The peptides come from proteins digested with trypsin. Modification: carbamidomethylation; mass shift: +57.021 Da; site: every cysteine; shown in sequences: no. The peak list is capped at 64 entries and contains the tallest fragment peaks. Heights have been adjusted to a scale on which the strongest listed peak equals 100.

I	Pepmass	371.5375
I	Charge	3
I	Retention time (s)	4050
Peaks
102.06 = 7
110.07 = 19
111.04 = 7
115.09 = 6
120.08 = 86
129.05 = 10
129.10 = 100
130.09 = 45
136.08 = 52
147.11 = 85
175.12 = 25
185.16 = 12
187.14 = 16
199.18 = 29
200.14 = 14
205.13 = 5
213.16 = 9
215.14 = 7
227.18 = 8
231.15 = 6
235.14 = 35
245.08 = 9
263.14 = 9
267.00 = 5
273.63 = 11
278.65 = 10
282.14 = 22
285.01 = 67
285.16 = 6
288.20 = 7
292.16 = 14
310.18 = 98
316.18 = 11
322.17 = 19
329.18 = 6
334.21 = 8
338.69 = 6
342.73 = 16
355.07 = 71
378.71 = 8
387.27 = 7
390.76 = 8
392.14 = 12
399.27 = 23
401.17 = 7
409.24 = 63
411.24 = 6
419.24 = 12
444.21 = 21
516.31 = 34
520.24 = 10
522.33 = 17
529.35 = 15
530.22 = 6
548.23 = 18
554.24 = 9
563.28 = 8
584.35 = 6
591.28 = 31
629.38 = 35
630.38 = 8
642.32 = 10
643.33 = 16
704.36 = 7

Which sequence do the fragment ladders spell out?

For precursor m/z 371.5375 and charge 3+: neutral mass 1111.591 Da.

Take water plus a proton (19.018) as the start and read the y series from the C-terminus:
y1 147.11: +128.09 = K
y2 310.18: +163.07 = Y
y3 409.24: +99.06 = V
y4 522.33: +113.09 = L/I
Step from the final y ion to the whole peptide (MH+): 590.27 = a gap, left open

b series, reading in from the N-terminus, initial value a proton (1.007):
b2 200.14: +199.13 = a gap (could be A + K, in either order)
b3 329.18: +129.04 = E
b4 444.21: +115.03 = D
b5 591.28: +147.07 = F
b6 704.36: +113.08 = L/I
How far from the last b ion to MH+ minus water? 390.23 = a gap, left open

So far the sequence reads [199.13 Da]EDFLVYK, with masses in place of the unread parts. I and L are not distinguished.

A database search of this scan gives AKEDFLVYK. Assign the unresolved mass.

199.13 = AK (calculated 199.132)
Total: 1111.591 Da calculated, 1111.591 Da from the precursor.

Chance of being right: 0.99
Assigned peaks: y1 = 147.11, y2 = 310.18, y3 = 409.24, y3^2 = 205.13, y4 = 522.33, b2 = 200.14, b3 = 329.18, b4 = 444.21, b5 = 591.28, b6 = 704.36, y1-H2O = 129.10, y1-NH3 = 130.09, y2-H2O = 292.16, a5 = 563.28, internal-EDF = 392.14, internal-KEDF = 520.24, imm E = 102.06, imm F = 120.08, imm Y = 136.08